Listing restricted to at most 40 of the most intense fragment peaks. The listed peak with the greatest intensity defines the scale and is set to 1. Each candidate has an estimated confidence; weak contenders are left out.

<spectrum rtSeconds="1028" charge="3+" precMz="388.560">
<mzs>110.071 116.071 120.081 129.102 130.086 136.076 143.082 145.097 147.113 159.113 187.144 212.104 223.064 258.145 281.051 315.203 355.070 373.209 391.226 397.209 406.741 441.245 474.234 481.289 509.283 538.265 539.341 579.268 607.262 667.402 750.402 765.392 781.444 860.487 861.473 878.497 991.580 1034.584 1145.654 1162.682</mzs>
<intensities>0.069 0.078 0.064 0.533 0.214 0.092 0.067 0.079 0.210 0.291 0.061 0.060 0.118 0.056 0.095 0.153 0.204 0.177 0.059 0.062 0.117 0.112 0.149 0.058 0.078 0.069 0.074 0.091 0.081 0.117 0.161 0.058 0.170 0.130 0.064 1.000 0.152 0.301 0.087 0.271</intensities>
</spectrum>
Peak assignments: y(1) +K 147.113, y(4) +VHR 539.341, y(5) +Q 667.402, y(6) +N 781.444, y(6) 2+ 391.226, y(7) +P 878.497, y(8) +L 991.580, b(9) 2+ 509.283, y(1)-H2O 129.102, y(1)-NH3 130.086, a(2) 145.097, imm. H 110.071
Top hit: ATLPNQVHRK
Conf.: near certain, 98%
Lower-ranked matches: none found
Mods: none; Elemental formula: C50H86N18O14; Calculated monoisotopic mass: 1162.6571 Da; Backbone bonds with an ion: 6 of 9; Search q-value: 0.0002; Order taken from the database: A1-T2, V7-R9

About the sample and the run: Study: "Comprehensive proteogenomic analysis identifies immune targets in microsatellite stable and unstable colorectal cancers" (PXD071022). Taxon: Homo sapiens. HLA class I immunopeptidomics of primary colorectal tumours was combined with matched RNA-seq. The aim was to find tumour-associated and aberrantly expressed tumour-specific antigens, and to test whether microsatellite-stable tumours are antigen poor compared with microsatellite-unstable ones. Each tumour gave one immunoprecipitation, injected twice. Recorded for this sample: material: primary tumor tissue (colon); clinical group: colorectal adenocarcinoma; extract: HLA class I peptides (W6/32 immunoprecipitation). Peptides analyzed as is, no protease digest. Spectra were acquired on Orbitrap Ascend.